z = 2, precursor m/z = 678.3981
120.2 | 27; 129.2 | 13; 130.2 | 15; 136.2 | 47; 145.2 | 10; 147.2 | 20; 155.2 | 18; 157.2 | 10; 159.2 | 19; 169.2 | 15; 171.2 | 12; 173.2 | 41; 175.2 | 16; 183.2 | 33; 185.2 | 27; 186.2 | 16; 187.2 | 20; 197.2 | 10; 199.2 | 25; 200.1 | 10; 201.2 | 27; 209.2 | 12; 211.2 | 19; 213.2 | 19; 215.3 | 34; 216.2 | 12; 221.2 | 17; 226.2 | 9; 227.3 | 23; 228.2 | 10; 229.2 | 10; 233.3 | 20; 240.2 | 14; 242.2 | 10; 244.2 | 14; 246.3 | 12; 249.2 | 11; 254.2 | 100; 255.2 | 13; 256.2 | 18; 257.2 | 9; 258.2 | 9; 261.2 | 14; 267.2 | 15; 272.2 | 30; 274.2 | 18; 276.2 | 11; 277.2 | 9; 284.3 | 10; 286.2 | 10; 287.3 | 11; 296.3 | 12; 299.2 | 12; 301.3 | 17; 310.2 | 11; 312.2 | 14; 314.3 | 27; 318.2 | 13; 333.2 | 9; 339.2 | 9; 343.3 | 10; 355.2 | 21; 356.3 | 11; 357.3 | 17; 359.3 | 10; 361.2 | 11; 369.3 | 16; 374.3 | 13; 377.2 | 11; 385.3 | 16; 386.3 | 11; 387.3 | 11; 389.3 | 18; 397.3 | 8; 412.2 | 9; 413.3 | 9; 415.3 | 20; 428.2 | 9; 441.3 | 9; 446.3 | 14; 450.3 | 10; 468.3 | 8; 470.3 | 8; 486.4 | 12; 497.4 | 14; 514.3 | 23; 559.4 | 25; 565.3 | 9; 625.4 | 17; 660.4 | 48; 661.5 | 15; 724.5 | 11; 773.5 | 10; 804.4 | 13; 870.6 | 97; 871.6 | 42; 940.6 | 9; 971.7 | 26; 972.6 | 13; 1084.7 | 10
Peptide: ATVLTPITGQQVK - 99%
Molecular formula: C60H106N16O19; Theoretical neutral mass: 1354.7820 Da; Mass error: -0.3 ppm; Matched intensity: 34%; Bonds covered: 10 of 12; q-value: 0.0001; Source protein: Uncharacterized protein LOC551566 (LOC551566, A0A7M7L9E6); Residues: 1795-1807; Organism: Apis mellifera; Precursor neutral mass: 1354.782 Da; Order not shown by the fragments: A1-T2, G9-Q10
Peak annotations: 145.2 -> a2, 147.2 -> y1, 155.2 -> b2-H2O, 173.2 -> b2, 244.2 -> a3, 246.3 -> y2, 254.2 -> b3-H2O, 272.2 -> b3, 357.3 -> a4 or y3-NH3, 374.3 -> y3, 385.3 -> b4, 468.3 -> b5-H2O, 486.4 -> b5, 559.4 -> y5, 660.4 -> y6, 661.5 -> y6 iso1, 773.5 -> y7, 870.6 -> y8, 871.6 -> y8 iso1, 971.7 -> y9, 972.6 -> y9 iso1, 1084.7 -> y10

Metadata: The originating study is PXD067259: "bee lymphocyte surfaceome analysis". Sample source (organism): Apis mellifera. Hemolymph hemocytes pelleted, washed with EDTA-DPBS or EDTA-ABC, cell-surface shaving with trypsin 1 h at 37°C, supernatant further digested 16 h, Omix tip cleanup; nano LC (uPAC column) on Orbitrap Exploris 240, 60 min DDA shotgun. Recorded for this sample: material: hemocytes; extract: cell-surface tryptic shaving peptides. The proteins were cleaved with trypsin. For these measurements the instrument was Orbitrap Exploris 240 and fragmentation was done by HCD. MS2 resolution: low (0.5 m/z tolerance).